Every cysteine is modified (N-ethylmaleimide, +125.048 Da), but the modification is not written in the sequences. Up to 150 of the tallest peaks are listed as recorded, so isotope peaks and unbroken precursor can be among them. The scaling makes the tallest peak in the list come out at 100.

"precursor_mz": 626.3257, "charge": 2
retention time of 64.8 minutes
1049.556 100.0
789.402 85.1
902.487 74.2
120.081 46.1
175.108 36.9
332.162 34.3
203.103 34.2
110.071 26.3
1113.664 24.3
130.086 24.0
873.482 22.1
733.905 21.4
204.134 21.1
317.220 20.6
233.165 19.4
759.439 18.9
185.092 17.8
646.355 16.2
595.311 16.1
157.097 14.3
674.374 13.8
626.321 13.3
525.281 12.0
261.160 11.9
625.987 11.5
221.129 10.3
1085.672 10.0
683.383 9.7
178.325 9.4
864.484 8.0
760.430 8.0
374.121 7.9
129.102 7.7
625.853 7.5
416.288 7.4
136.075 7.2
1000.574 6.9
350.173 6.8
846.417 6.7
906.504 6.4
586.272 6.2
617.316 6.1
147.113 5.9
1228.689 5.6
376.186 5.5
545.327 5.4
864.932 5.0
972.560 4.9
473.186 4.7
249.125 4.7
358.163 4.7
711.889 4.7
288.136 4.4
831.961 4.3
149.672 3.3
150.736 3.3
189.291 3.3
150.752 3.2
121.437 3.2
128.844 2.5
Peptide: TTFLDEEVLGK - 0.99
PTMs: none | Molecular formula: C56H90N12O20 | Precursor mass error: -2.1 ppm | Share of listed intensity explained: 66% | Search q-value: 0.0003 | Measured neutral mass: 1250.637 Da
Assignments: 120.08 Imm-F, 129.10 y_1-H2O, 130.09 y_1-NH3, 147.11 y_1, 175.11 a_2, 185.09 b_2-H2O, 203.10 b_2, 204.13 y_2, 221.13 int. TF-CO, 233.17 int. FL-CO, 249.13 int. TF, 261.16 int. FL, 317.22 y_3, 332.16 b_3-H2O, 350.17 b_3, 358.16 int. LDE, 374.12 int. DEE, 376.19 int. FLD, 416.29 y_4, 473.19 int. DEEV, 525.28 y_9++, 545.33 y_5, 617.32 prec-H2O++, 674.37 y_6, 789.40 y_7, 902.49 y_8, 1049.56 y_9

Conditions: Species listed for the study: Yarrowia lipolytica and Rhodotorula toruloides. Experimental condition: strain: IFO0880; material: cells; method: label-free data-dependent acquisition, Orbitrap Fusion Lumos. Cleavage enzyme: trypsin. The fragmentation method was HCD.